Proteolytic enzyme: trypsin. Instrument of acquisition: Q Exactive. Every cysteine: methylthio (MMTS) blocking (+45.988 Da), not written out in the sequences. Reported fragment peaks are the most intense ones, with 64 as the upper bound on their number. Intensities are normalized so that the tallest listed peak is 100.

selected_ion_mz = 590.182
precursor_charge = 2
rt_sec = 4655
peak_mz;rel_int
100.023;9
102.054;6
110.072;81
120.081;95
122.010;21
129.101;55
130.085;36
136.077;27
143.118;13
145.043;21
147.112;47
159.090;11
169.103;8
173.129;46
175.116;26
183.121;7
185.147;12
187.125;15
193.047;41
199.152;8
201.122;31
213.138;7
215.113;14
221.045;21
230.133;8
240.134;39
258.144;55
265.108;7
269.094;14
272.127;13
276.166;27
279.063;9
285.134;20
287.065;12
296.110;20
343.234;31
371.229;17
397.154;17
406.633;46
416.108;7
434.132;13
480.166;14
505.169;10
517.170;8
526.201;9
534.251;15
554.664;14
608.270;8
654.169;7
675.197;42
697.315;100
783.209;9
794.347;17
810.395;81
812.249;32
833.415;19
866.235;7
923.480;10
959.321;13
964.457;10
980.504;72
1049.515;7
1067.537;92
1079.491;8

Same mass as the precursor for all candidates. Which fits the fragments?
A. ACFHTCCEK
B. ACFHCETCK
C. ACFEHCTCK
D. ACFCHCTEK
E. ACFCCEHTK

B fits best. b and y ions that find a matching peak: 9 for A, 14 for B, 10 for C, 9 for D and 7 for E.

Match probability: 0.99
Assignments:
147.112 → y(1)
296.110 → y(2)
397.154 → y(3)
526.201 → y(4)
675.197 → y(5)
812.249 → y(6)
406.633 → y(6)^2+
959.321 → y(7)
480.166 → y(7)^2+
554.664 → y(8)^2+
221.045 → b(2)
505.169 → b(4)
654.169 → b(5)
783.209 → b(6)
129.101 → y(1)-H2O
130.085 → y(1)-NH3
866.235 → b(7)-H2O
193.047 → a(2)
416.108 → internal-HCE
434.132 → internal-CFH
102.054 → immonium E
110.072 → immonium H
120.081 → immonium F
Likely also present: ISGLIYEETR/2 at m/z 590.81, with b(2) 201.122, b(3) 258.144, y(2) 276.166, b(4) 371.229, y(4) 534.251, y(5) 697.315, y(6) 810.395, y(7) 923.480, y(8) 980.504, y(9) 1067.537